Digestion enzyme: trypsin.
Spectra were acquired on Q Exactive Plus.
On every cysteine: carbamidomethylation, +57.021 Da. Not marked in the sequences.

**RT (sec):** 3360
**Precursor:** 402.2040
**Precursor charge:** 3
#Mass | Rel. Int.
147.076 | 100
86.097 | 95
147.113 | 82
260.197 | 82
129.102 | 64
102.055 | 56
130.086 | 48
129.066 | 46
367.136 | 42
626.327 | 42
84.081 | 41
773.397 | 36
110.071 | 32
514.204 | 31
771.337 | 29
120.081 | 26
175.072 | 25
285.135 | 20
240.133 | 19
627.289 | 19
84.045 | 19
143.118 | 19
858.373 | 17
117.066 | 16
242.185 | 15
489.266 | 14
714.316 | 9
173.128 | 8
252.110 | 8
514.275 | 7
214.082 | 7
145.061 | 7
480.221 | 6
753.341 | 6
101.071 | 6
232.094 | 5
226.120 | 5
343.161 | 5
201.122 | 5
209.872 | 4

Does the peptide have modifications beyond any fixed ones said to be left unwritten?
No, nothing to report.

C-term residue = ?
Lysine, symbol K.

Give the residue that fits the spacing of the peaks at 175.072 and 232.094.
Measured gap 57.022 versus residue mass 57.021: a match to glycine (G).

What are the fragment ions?
imm K-NH3 84.081; imm L/I 86.097; imm H 110.071; int. SG-CO 117.066; imm F 120.081; y1-H2O 129.102; y1-NH3 130.086; int. SG 145.061; a2 147.076; y1 147.113; int. SL-CO 173.128; b2 175.072; int. SL 201.122; b3-H2O 214.082; b3 232.094; y2-H2O 242.185; int. HN 252.110; y2 260.197; int. FH 285.135; int. NDI 343.161; int. HND 367.136; int. HNDI 480.221; y4 489.266; int. FHND 514.204; y5 626.327; y6 773.397

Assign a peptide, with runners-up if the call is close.
SSGSLFHNDIK, almost certain